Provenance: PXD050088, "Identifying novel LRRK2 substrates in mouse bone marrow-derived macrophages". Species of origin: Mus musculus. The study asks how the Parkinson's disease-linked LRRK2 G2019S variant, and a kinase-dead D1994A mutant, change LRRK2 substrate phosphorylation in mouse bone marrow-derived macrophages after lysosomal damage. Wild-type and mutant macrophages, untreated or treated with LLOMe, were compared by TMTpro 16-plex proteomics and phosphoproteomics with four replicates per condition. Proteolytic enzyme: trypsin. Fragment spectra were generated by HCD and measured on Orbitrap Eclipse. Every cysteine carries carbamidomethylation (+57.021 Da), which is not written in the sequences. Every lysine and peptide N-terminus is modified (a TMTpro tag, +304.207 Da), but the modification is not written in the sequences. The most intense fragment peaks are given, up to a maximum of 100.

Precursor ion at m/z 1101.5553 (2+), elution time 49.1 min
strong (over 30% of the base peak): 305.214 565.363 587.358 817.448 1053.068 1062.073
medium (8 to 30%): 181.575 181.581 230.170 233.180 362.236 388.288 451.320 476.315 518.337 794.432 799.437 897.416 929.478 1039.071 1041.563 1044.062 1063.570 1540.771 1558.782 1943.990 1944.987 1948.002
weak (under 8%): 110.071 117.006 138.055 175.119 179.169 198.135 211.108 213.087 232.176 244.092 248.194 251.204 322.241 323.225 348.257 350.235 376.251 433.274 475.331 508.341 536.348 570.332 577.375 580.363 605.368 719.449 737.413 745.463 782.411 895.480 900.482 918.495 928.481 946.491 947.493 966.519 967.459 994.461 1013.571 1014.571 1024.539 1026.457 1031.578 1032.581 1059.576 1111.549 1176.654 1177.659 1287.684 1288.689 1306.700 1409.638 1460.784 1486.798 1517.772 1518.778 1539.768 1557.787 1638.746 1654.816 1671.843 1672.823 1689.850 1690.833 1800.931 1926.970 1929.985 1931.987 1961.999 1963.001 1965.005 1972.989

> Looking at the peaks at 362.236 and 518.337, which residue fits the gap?
The spacing comes out at 156.101. That corresponds to arginine (R), residue mass 156.101.

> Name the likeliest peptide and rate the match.
GRS(ph)PDELPATGGDGGK - very strong

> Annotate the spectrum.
{"451.32": "y1", "508.34": "y2", "565.36": "y3", "737.41": "y5", "794.43": "y6", "895.48": "y7", "966.52": "y8", "1063.57": "y9", "1176.65": "y10", "1517.77": "y13", "362.24": "b1", "518.34": "b2", "897.42": "b5", "1026.46": "b6", "1287.68": "y11-H2O", "587.36": "b3-H3PO4", "799.44": "b5-H3PO4", "928.48": "b6-H3PO4", "1041.56": "b7-H3PO4", "1539.77": "b13-H3PO4", "305.21": "cleaved tag", "1177.66": "y10 isotope", "1288.69": "y11-H2O isotope", "1518.78": "y13 isotope"}

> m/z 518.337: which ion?
m/z 518.337 is labelled b2, which refers to the first 2 residues (GR), charge 1+.

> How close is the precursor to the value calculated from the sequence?
Error in ppm: -0.6 (calculated m/z 1101.5560).